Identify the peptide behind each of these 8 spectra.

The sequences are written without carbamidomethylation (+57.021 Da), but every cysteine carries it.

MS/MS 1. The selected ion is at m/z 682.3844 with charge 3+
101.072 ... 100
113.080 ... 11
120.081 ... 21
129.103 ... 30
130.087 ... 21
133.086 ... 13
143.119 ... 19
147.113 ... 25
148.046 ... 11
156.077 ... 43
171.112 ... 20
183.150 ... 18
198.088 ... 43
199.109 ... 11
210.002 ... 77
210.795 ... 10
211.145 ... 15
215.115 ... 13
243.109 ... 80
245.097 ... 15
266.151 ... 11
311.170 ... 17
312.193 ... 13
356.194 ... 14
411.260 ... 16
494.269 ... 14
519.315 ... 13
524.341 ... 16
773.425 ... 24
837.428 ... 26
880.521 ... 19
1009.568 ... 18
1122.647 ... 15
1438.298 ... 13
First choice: TPIVLISGGVGLTPM[+15.9949]VSM[+15.9949]LK
Match confidence: 90%
Could also be: -
Precursor mass error: +0.1 ppm; Order not shown by the fragments: T1-P2, I6-T13, P14-V16, S17-L19
Peak assignments: 129.103 is y1-H2O, 130.087 is y1-NH3, 147.113 is y1, 171.112 is a2, 199.109 is b2, 312.193 is b3, 411.260 is b4, 494.269 is y4, 524.341 is b5, 773.425 is y7-CH4SO, 837.428 is y7

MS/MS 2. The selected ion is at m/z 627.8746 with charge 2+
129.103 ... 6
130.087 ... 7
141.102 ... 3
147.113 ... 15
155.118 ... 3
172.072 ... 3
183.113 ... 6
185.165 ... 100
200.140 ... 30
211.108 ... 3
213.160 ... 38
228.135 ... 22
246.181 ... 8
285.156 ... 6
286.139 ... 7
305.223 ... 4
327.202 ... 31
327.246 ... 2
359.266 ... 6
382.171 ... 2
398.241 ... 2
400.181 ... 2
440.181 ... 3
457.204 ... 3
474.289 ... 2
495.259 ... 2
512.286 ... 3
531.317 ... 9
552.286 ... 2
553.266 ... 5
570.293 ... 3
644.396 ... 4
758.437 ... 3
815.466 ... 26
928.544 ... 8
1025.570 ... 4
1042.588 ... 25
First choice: VINLGNLGDIVK
Match confidence: 99%
Could also be: -
Precursor mass error: +0.2 ppm; Order not shown by the fragments: V1-I2
Peak assignments: 129.103 is y1-H2O, 130.087 is y1-NH3, 147.113 is y1, 172.072 is int GN, 185.165 is a2, 200.140 is int IN-CO, 213.160 is b2, 228.135 is int IN, 246.181 is y2, 285.156 is int NLG, 286.139 is int LGD, 327.202 is b3, 359.266 is y3, 398.241 is int INLG, 400.181 is int NLGD, 474.289 is y4, 531.317 is y5, 644.396 is y6, 758.437 is y7, 815.466 is y8, 928.544 is y9, 1025.570 is y10-NH3, 1042.588 is y10

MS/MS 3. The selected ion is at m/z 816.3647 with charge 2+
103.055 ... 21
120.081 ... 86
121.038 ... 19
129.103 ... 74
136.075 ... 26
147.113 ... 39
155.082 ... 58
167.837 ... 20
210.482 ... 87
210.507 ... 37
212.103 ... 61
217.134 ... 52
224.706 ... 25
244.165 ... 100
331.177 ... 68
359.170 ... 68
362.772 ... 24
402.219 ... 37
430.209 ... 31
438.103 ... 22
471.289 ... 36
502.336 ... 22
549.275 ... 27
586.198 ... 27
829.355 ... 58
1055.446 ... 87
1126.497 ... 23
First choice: FPGGFAPEPEDDEPK
Match confidence: 90%
Could also be: -
Precursor mass error: -0.2 ppm; Order not shown by the fragments: F1-G4, P7-E8, P9-E13
Peak assignments: 120.081 is imm F, 129.103 is y1-H2O, 147.113 is y1, 155.082 is int PG, 212.103 is int PGG, 217.134 is a2, 244.165 is y2, 331.177 is a4, 359.170 is b4, 430.209 is int PGGFA, 586.198 is int PEDDE, 829.355 is y7, 1055.446 is y9, 1126.497 is y10

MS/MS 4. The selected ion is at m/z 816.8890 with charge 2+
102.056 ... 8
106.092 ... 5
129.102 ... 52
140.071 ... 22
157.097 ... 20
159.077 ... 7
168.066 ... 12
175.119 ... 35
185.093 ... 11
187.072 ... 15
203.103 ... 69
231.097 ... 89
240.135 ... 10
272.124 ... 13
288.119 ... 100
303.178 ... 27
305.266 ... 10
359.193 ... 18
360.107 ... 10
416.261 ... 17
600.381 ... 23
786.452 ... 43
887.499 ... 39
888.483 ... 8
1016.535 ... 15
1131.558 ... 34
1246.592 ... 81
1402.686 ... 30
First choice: TEGVDDETGEALIQR
Match confidence: 99%
Could also be: -
Precursor mass error: -0.3 ppm; Order not shown by the fragments: T1-E2, G9-E10, A11-L12
Peak assignments: 102.056 is imm E, 129.102 is int GV-CO, 157.097 is int GV, 159.077 is int TG, 175.119 is y1, 187.072 is int EG, 203.103 is a2, 231.097 is b2, 272.124 is int GVD, 288.119 is b3, 303.178 is y2, 416.261 is y3, 600.381 is y5, 786.452 is y7, 887.499 is y8, 1016.535 is y9, 1131.558 is y10, 1246.592 is y11, 1402.686 is y13

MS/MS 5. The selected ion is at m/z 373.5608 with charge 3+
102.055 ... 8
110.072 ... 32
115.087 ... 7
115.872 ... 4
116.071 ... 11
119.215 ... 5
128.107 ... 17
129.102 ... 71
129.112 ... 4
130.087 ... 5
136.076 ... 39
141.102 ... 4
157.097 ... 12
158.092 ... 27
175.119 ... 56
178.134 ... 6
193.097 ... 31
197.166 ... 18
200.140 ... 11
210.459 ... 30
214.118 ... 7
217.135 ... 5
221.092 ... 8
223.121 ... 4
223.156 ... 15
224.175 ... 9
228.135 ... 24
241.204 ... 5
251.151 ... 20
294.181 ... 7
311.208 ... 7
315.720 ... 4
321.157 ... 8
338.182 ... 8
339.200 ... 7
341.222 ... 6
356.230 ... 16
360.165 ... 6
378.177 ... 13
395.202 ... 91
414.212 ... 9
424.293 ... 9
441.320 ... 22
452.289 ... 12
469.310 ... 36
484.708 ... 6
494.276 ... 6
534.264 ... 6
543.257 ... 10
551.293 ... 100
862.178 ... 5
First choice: KLNLVGVGYR
Match confidence: 99%
Could also be: -
Precursor mass error: -0.2 ppm; Order not shown by the fragments: K1-N3
Peak assignments: 129.102 is int VG-CO, 129.112 is imm R, 136.076 is imm Y, 157.097 is int VG, 158.092 is y1-NH3, 175.119 is y1, 193.097 is int GY-CO, 200.140 is int LN-CO, 214.118 is int GVG, 221.092 is int GY, 224.175 is b2-H2O, 228.135 is int LN, 321.157 is y2-NH3, 338.182 is y2, 339.200 is b3-NH3, 356.230 is b3, 378.177 is y3-NH3, 395.202 is y3, 441.320 is a4, 452.289 is b4-NH3, 469.310 is b4, 494.276 is y4, 534.264 is y5-NH3, 551.293 is y5

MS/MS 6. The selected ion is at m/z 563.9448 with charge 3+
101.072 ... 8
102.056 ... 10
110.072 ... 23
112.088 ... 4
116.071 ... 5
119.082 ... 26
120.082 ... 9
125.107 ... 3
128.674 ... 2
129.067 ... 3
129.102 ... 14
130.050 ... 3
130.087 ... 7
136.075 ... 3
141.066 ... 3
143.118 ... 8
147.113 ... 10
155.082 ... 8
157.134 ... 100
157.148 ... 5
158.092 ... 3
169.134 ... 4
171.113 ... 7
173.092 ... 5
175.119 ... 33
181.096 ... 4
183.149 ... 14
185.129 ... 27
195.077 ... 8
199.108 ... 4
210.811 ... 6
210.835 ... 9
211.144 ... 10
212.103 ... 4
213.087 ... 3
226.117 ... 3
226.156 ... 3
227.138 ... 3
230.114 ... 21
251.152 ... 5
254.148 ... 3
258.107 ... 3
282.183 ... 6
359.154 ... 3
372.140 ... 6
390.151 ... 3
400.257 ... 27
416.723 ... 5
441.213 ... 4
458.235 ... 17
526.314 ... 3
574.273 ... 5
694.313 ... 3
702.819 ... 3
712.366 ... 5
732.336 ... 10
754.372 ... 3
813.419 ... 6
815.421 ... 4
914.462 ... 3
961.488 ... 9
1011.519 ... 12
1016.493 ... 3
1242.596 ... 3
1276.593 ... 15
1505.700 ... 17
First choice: AITQEADEAFRPGER
Match confidence: 99%
Could also be: -
Precursor mass error: +0.4 ppm; Order not shown by the fragments: A1-I2, A6-D7, A9-R11, G13-E14
Peak assignments: 101.072 is imm Q, 102.056 is imm E, 112.088 is imm R-NH3, 120.082 is imm F, 155.082 is int PG, 157.134 is a2, 158.092 is y1-NH3, 175.119 is y1, 181.096 is y3^2+, 185.129 is b2, 212.103 is int TQ-H2O, 230.114 is int TQ, 258.107 is int QE, 359.154 is int TQE, 416.723 is y7^2+, 441.213 is y4-NH3, 458.235 is y4, 574.273 is y10^2+, 694.313 is y12-NH3^2+, 702.819 is y12^2+, 815.421 is y7-NH3, 961.488 is y8, 1276.593 is y11, 1505.700 is y13

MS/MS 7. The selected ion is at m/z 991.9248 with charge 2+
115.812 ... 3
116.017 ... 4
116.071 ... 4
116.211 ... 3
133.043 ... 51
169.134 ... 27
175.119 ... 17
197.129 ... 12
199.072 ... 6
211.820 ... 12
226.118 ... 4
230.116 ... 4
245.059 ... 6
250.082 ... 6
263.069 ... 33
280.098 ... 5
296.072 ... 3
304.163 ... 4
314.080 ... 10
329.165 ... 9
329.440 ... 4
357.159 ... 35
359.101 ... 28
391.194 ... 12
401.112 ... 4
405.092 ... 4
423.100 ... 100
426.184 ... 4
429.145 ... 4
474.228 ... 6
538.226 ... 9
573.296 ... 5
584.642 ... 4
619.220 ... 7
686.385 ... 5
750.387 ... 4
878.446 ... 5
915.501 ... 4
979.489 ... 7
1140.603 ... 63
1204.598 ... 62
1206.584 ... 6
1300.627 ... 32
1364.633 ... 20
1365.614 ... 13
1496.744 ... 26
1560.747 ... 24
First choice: M[+15.9949]DCPVCPQTQLVM[+15.9949]SER
Match confidence: 99%
Could also be: -
Precursor mass error: -0.8 ppm; Order not shown by the fragments: M1-D2, P4-V5, P7-Q8, L11-V12
Peak assignments: 133.043 is imm C(cam), 169.134 is int PV-CO, 175.119 is y1, 197.129 is int PV, 199.072 is b2-CH4SO, 226.118 is int PQ, 245.059 is b2-H2O, 263.069 is b2, 304.163 is y2, 357.159 is int CPV, 359.101 is b3-CH4SO, 391.194 is y3, 405.092 is b3-H2O, 423.100 is b3, 474.228 is y4-CH4SO, 538.226 is y4, 573.296 is y5-CH4SO, 619.220 is b5, 686.385 is y6-CH4SO, 750.387 is y6, 878.446 is y7, 979.489 is y8, 1140.603 is y10-CH4SO, 1204.598 is y10, 1300.627 is y11-CH4SO, 1364.633 is y11, 1496.744 is y13-CH4SO, 1560.747 is y13

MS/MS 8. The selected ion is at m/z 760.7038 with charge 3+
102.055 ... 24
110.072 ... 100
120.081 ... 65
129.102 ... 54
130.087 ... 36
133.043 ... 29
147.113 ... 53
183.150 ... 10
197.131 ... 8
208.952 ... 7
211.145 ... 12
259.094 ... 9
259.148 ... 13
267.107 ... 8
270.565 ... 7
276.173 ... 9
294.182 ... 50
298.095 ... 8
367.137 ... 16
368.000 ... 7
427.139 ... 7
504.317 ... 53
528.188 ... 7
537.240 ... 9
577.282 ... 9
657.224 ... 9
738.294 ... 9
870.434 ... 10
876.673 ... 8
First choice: ETCHEVLEELGLHNDPLFK
Match confidence: 90%
Could also be: -
Precursor mass error: +0.1 ppm; Order not shown by the fragments: E1-H4, V6-L12, H13-D15, P16-L17
Peak assignments: 102.055 is a1, 110.072 is imm H, 120.081 is imm F, 129.102 is y1-H2O, 130.087 is y1-NH3, 133.043 is imm C(cam), 147.113 is y1, 183.150 is int PL-CO, 211.145 is int PL, 259.094 is int EE, 267.107 is int HE, 276.173 is y2-H2O, 294.182 is y2, 298.095 is int CH, 367.137 is int HND, 427.139 is int CHE, 504.317 is y4, 528.188 is b4, 657.224 is b5, 738.294 is b6-H2O, 870.434 is y7

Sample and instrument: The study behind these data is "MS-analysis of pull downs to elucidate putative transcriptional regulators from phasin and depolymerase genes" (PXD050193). Sample source (organism): Cupriavidus necator H16. The protease here was trypsin. For these measurements the instrument was Q Exactive HF. Multiply charged fragments may be listed at their singly charged m/z, since the data were charge-deconvoluted.